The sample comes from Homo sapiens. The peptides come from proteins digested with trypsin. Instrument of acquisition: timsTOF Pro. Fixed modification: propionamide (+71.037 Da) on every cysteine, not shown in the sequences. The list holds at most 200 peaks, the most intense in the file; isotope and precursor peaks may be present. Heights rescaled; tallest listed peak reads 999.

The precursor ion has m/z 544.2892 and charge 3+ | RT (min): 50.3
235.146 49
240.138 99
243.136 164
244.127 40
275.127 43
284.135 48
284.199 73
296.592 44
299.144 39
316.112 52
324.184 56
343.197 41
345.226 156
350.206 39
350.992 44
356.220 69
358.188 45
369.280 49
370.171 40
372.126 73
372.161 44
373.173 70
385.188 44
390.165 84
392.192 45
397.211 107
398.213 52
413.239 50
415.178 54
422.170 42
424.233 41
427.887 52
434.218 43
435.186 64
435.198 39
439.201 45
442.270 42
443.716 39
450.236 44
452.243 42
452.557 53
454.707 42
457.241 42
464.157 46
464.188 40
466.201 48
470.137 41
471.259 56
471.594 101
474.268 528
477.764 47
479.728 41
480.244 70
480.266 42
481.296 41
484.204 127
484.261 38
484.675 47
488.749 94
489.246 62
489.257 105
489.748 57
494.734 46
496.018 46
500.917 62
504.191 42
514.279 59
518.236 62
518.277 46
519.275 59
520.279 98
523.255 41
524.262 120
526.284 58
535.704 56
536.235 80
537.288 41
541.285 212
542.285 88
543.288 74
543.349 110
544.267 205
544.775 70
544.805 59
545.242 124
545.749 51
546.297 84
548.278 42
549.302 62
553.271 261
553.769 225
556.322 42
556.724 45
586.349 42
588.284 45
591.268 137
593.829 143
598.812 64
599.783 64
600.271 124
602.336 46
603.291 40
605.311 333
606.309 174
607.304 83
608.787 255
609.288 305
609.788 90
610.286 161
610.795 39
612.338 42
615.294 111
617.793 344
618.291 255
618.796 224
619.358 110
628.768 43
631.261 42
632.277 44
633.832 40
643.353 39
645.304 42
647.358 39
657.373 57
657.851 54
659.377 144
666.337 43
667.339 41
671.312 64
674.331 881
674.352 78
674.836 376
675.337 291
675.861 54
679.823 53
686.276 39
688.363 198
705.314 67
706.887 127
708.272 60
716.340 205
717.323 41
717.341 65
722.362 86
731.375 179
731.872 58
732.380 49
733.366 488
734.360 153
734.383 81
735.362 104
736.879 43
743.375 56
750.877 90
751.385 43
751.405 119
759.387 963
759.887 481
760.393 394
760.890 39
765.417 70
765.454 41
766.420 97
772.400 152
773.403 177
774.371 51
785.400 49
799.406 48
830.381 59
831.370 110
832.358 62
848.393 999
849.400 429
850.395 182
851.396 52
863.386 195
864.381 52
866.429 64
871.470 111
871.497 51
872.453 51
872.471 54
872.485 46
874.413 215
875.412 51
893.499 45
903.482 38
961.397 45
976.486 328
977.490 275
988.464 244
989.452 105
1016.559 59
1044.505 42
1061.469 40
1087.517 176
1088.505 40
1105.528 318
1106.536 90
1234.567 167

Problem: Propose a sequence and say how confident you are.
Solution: LGLLEEKDQMEAVR
Est. probability: 0.99
Not ruled out: none

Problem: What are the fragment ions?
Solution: 345.226: y3, 474.268: y4, 605.311: y5, 733.366: y6, 848.393: y7, 976.486: y8, 488.749: y8++, 1105.528: y9, 553.271: y9++, 1234.567: y10, 617.793: y10++, 674.331: y11++, 759.387: y13++, 284.199: b3, 457.241: y4-NH3, 588.284: y5-NH3, 716.340: y6-NH3, 358.188: y6-H2O++, 830.381: y7-H2O, 831.370: y7-NH3, 480.244: y8-NH3++, 1087.517: y9-H2O, 1088.505: y9-NH3, 608.787: y10-H2O++, 609.288: y10-NH3++, 722.362: y12-NH3++, 750.877: y13-NH3++, 765.454: b7-H2O, 243.136: int. LE, 356.220: int. LLE, 373.173: int. EKD, 413.239: int. GLLE, 489.246: y8++ 13C, 489.748: y8++ 13C2, 553.769: y9++ 13C, 606.309: y5 13C, 609.788: y10-NH3++ 13C, 618.291: y10++ 13C, 618.796: y10++ 13C2, 674.836: y11++ 13C, 675.337: y11++ 13C2, 717.341: y6-NH3 13C, 751.385: y13-NH3++ 13C, 759.887: y13++ 13C, 760.393: y13++ 13C2, 760.890: y13++ 13C3, 849.400: y7 13C, 977.490: y8 13C, 1106.536: y9 13C

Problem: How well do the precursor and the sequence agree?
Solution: The computed m/z is 544.2871; the error is therefore +3.8 ppm.

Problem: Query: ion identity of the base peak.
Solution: The peak at m/z 848.393 is the ion y7, which here means the last 7 residues (DQMEAVR), charge 1+.